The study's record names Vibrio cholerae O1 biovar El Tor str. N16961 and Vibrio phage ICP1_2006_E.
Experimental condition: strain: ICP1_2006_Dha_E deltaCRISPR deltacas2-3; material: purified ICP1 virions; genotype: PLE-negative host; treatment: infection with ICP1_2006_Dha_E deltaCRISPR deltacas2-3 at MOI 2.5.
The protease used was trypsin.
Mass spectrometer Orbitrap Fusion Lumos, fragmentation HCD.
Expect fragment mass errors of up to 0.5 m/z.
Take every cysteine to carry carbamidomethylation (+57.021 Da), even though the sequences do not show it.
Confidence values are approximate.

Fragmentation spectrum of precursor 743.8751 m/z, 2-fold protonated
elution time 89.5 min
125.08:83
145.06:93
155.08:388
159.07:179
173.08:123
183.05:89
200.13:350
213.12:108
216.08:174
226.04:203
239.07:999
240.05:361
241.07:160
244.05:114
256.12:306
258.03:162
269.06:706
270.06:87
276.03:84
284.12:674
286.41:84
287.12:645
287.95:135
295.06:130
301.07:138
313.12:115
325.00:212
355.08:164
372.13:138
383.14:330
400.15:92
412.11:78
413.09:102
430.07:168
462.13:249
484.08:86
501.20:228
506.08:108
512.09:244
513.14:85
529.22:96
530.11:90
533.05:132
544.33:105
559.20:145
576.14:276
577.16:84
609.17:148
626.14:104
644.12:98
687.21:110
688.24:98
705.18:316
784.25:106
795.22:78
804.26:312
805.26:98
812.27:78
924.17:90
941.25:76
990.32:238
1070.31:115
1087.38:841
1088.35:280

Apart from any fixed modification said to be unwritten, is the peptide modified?
No modifications to list.

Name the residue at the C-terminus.
K, lysine.

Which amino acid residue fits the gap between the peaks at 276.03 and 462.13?
Difference 186.10, in line with tryptophan (W) (residue mass 186.08).

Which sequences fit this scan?
ATNLPWVENWEK
Match probability: 0.99

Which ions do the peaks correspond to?
276.03 = y_2, 462.13 = y_3, 576.14 = y_4, 705.18 = y_5, 804.26 = y_6, 990.32 = y_7, 1087.38 = y_8, 544.33 = y_8²⁺, 173.08 = b_2, 287.12 = b_3, 400.15 = b_4, 258.03 = y_2-H2O, 687.21 = y_5-H2O, 269.06 = b_3-H2O, 383.14 = b_4-NH3, 145.06 = a_2, 372.13 = a_4, 159.07 = immonium W, 577.16 = y_4 13C, 805.26 = y_6 13C, 1088.35 = y_8 13C

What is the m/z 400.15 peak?
You are looking at b_4 at m/z 400.15, which corresponds to the first 4 residues (ATNL), charge 1+.

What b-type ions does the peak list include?
b2, b3 and b4.

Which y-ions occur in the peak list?
y2, y3, y4, y5, y6, y7 and y8.

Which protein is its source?
Uncharacterized protein ORF76 (ORF76, F1D198, Vibrio phage), residues 2 to 13.